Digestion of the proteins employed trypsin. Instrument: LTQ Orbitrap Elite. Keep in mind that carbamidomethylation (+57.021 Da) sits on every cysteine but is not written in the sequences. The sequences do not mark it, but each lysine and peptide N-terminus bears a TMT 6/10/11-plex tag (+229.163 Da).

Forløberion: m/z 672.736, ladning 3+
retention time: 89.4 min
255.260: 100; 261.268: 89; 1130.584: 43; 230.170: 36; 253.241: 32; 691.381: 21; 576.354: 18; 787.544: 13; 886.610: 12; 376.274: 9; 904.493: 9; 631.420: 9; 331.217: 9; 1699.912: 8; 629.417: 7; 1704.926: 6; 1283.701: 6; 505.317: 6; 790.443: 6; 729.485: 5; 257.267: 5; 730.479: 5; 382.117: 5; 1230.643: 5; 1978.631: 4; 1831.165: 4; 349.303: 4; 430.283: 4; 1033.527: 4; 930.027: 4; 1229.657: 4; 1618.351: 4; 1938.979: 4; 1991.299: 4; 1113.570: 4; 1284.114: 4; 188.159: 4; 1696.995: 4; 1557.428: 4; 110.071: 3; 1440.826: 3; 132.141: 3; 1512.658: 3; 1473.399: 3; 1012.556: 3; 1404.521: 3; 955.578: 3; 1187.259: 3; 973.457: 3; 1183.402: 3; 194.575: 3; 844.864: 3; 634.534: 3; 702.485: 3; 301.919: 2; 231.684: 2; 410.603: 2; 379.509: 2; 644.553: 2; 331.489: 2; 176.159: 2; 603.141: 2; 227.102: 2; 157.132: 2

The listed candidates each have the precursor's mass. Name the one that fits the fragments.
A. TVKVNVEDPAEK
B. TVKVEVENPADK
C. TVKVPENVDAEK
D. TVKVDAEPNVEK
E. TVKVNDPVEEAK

C: TVKVPENVDAEK.

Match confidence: very strong, 99%
Ions assigned:
- 230.170: whole tag
- 331.217: b1
- 376.274: y1
- 430.283: b2
- 505.317: y2
- 576.354: y3
- 691.381: y4
- 787.544: b3
- 790.443: y5
- 886.610: b4
- 904.493: y6
- 1033.527: y7
- 1113.570: y8-NH3
- 1130.584: y8
- 1229.657: y9
- 1440.826: b9